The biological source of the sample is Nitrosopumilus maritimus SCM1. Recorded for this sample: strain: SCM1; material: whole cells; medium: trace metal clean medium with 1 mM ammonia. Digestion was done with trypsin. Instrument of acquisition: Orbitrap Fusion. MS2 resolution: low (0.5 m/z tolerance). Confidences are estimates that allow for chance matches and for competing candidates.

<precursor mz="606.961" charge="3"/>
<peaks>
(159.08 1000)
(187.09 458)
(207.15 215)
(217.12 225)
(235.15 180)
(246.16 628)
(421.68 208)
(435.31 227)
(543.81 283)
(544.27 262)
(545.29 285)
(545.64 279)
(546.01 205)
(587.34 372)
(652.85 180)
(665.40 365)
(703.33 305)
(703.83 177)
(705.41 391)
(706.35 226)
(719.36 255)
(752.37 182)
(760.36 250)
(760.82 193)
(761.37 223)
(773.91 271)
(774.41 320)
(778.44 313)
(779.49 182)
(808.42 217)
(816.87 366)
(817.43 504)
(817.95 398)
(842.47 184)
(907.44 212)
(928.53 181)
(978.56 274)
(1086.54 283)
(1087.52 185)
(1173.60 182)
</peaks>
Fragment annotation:
y(7) 705.41
y(8) +H 842.47
y(8) 2+ 421.68
y(10) +PF 1086.54
y(10) 2+ 543.81
y(11) +S 1173.60
y(11) 2+ 587.34
y(12) 2+ +M 652.85
y(13) 2+ +T 703.33
y(14) 2+ +N 760.36
y(15) 2+ +L 816.87
y(15) 3+ 545.29
b(2) +SV 187.09
a(2) 159.08
y(7) iso1 706.35
y(10) iso1 1087.52
What it could be: {"SVLNTMSPFHGGGDMIR": "99%"}
Modifications: none
Elemental formula: C77H123N23O24S2
Calculated monoisotopic mass: 1817.8553 Da
Backbone bonds with an ion: 8 of 16
Neutral mass: 1817.861 Da